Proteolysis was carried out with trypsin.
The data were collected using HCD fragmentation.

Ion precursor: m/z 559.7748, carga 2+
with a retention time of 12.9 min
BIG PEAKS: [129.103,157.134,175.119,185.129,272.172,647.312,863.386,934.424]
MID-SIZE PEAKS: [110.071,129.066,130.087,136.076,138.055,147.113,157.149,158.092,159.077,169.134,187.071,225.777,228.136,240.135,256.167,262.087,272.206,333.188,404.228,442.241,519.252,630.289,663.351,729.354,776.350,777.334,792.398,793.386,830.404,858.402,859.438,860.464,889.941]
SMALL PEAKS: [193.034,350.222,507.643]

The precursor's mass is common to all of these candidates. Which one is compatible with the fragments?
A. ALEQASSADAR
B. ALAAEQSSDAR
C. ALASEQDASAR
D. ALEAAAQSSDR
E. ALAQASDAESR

Answer: C

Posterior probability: 99%
Interpreted peaks: 157.134 a2 | 158.092 y1-17 | 159.077 int AS | 175.119 y1 | 185.129 b2 | 187.071 int DA | 256.167 b3 | 333.188 y3 | 404.228 y4 | 519.252 y5 | 630.289 y6-17 | 647.312 y6 | 776.350 y7 | 863.386 y8 | 934.424 y9